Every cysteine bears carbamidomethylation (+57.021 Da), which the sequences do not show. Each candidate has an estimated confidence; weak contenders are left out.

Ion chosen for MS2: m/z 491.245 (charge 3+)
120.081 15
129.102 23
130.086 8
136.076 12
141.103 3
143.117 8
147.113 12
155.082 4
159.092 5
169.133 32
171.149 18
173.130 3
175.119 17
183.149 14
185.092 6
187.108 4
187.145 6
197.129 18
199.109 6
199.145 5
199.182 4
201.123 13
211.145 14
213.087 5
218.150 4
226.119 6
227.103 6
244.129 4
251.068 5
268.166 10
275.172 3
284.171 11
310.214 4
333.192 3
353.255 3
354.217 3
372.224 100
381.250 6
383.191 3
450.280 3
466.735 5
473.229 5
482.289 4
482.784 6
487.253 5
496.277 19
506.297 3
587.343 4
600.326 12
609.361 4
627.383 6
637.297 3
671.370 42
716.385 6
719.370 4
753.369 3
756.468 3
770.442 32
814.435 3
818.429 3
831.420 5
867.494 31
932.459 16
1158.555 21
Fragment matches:
mz,ion
120.081,imm F
171.149,a2
175.119,y1
199.145,b2
450.280,y3
466.735,y7++
587.343,y4
637.297,y10++
716.385,y5
831.420,y6
932.459,y7
1158.555,y9
Candidate peptides:
1) VVDPETDEHFKR (99%)
PTMs: none
Chemical formula: C64H98N18O22
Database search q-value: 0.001
Protein match: Na(+)/H(+) exchange regulatory cofactor NHE-RF2 (NHERF2, Q15599)
Location: 227-238
Protein's organism: Homo sapiens

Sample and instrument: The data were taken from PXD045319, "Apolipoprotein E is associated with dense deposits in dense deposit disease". The sample is from Homo sapiens. Sample details: material: laser-microdissected glomeruli (FFPE kidney biopsy). Proteins were digested with trypsin.